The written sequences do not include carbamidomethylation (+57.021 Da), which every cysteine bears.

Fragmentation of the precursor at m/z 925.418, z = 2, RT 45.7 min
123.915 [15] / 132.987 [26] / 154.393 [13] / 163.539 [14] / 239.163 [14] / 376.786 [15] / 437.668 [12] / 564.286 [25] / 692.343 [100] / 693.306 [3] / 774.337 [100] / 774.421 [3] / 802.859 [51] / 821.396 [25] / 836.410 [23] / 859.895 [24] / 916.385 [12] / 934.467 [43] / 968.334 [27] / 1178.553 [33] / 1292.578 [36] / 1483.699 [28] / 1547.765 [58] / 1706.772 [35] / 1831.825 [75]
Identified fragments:
y4	564.286
y5	692.343
y7	934.467
y10	1292.578
y14(2+)	802.859
Shortlist: {"ASSGPGTNEDLEQRQFN": 0.90}
Mods: none
Calculated monoisotopic mass: 1848.8238 Da
Bond coverage: 5 of 16
Measured neutral mass: 1848.821 Da

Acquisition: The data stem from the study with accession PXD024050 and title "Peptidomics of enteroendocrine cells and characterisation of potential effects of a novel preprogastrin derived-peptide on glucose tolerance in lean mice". Derived from Mus musculus. Keep in mind that nobody digested this sample with a protease before measuring it. Spectra were acquired on Q Exactive.